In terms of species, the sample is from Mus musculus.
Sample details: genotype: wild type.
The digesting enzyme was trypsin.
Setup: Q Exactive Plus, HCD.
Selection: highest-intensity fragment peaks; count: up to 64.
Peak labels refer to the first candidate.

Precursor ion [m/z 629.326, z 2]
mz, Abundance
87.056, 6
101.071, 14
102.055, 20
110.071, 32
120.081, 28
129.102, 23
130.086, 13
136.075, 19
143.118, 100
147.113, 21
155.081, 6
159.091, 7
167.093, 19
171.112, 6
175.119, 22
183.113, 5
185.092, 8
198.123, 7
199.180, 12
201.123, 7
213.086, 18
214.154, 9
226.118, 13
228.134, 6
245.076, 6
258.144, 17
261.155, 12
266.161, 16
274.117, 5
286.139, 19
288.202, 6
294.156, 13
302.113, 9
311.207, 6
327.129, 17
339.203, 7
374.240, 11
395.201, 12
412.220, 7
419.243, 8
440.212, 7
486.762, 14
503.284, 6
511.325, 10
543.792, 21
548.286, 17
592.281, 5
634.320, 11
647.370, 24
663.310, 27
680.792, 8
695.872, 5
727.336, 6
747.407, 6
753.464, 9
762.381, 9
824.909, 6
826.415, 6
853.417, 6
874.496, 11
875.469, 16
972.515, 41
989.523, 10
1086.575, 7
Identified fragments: 143.118 -> a(1), 972.515 -> y(9), 129.102 -> y(1)-H2O, 147.113 -> y(1), 102.055 -> immonium E, 286.139 -> b(2), 258.144 -> a(2), 875.469 -> y(8), 486.762 -> y(9)²⁺, 101.071 -> immonium Q, 226.118 -> int PGA, 130.086 -> y(1)-NH3, 634.320 -> y(5), 374.240 -> y(3), 440.212 -> b(4), 412.220 -> a(4), 339.203 -> int PGAI, 171.112 -> b(1), 747.407 -> y(6), 503.284 -> y(4)
Hits:
* [Carbamidomethyl]-LDPGAIMEQVK [85%]
Mods: carbamidomethylation on the N-terminus | Theoretical neutral mass: 1256.6435 Da | Backbone bonds with an ion: 9 of 10 | Organism: Mus musculus | Order not shown by the fragments: Q9-V10